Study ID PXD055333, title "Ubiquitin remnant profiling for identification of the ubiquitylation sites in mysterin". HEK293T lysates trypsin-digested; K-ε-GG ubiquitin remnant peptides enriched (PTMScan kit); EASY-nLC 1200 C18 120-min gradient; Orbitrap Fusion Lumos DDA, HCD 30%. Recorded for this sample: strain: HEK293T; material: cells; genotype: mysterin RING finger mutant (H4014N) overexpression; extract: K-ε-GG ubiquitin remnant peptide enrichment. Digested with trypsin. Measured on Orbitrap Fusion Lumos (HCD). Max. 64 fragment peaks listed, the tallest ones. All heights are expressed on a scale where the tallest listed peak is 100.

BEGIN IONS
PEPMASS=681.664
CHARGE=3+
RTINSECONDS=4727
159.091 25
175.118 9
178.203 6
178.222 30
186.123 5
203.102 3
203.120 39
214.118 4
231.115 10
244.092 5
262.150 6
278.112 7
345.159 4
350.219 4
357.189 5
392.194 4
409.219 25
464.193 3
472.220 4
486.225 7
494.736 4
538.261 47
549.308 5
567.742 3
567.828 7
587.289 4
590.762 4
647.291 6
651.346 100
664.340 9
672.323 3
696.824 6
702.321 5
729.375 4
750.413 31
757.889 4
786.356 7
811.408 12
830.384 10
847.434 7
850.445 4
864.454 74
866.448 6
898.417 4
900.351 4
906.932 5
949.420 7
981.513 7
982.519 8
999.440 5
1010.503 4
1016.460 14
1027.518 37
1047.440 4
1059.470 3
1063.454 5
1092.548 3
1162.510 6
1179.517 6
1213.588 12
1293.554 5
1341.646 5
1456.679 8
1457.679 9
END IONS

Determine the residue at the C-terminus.
Arginine (R).

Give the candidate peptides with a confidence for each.
VMNK[+114.0429]DQWYNVLEFSR (confidence 0.99)

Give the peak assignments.
y1 175.118; y2 262.150; y3 409.219; y4 538.261; y5 651.346; y6 750.413; y7 864.454; y8 1027.518; y9 1213.588; y10 1341.646; y11 1456.679; y13++ 906.932; b2 231.115; b3 345.159; b4 587.289; b5 702.321; b6 830.384; b7 1016.460; b8 1179.517; b9 1293.554; b9++ 647.291; b10++ 696.824; y3-NH3 392.194; y7-NH3 847.434; y8-NH3 1010.503; y13-NH3++ 898.417; b7-NH3 999.440; b8-NH3 1162.510; a2 203.120; int. NV-CO 186.123; int. NV 214.118; int. DQ 244.092; int. YN 278.112; int. NK[+114.0429] 357.189; int. WYN 464.193; int. K[+114.0429]DQ 486.225; Imm-W 159.091; y11 M+1 1457.679